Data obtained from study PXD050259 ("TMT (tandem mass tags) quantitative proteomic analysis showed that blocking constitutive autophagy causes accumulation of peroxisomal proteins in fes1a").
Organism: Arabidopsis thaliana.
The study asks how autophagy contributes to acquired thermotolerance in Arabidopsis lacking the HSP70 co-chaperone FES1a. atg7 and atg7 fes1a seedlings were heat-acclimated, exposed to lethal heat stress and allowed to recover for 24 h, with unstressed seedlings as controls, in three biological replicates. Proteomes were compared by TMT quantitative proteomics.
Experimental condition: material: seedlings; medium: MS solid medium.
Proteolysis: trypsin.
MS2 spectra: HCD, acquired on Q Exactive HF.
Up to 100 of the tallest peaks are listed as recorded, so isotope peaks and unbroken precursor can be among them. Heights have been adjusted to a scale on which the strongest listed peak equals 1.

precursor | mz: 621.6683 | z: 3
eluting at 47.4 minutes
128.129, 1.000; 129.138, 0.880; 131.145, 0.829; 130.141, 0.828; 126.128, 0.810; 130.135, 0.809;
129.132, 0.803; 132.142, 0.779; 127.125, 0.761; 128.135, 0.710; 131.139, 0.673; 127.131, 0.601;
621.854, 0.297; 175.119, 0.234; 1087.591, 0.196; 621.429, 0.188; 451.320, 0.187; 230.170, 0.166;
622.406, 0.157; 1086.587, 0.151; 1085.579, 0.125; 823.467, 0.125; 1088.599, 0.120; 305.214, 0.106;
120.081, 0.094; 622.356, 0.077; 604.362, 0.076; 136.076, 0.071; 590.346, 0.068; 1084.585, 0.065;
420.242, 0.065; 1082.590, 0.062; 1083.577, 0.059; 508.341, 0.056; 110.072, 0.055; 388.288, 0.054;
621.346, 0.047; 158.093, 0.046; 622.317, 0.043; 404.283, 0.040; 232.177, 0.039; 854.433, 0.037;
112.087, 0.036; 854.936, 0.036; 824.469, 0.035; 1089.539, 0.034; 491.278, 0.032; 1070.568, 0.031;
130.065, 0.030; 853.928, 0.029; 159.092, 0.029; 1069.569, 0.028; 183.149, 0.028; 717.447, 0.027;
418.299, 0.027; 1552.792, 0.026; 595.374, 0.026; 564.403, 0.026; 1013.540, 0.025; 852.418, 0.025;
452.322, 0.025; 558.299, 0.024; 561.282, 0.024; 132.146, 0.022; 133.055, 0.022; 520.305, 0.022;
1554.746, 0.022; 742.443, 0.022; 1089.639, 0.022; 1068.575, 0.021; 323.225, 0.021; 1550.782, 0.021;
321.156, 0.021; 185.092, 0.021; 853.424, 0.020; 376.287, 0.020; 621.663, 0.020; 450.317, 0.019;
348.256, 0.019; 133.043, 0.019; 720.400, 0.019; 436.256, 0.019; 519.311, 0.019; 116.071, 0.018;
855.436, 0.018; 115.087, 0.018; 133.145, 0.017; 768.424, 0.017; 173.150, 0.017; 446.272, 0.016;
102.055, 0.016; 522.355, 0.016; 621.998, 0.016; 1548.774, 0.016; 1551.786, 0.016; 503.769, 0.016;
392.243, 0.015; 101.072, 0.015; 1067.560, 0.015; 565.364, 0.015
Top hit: (+304.21)-FERPGDDFSGK(+304.21)
Confidence: 0.90
PTMs: a TMTpro tag on the N-terminus and a TMTpro tag on K11; Formula: C71[13C]14H129N17[15N]4O25; Theoretical neutral mass: 1861.9820 Da; Mass error: +0.6 ppm; Share of listed intensity explained: 73%; Bonds covered: 5 of 10; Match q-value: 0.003; Observed mass: 1861.983 Da; Order not shown by the fragments: F1-D6
Annotation: 128.129 = reporter ion, 129.138 = reporter ion, 131.145 = reporter ion, 130.141 = reporter ion, 126.128 = reporter ion, 130.135 = reporter ion, 129.132 = reporter ion, 132.142 = reporter ion, 127.125 = reporter ion, 128.135 = reporter ion, 131.139 = reporter ion, 127.131 = reporter ion, 451.320 = y(1)+, 305.214 = cleaved tag, 120.081 = immonium F, 508.341 = y(2)+, 112.087 = immonium R-NH3, 595.374 = y(3)+, 452.322 = y(1)+ isotope, 561.282 = b(7)++, 132.146 = reporter ion, 742.443 = y(4)+, 720.400 = b(3)-NH3+, 133.145 = reporter ion, 102.055 = immonium E, 503.769 = b(6)++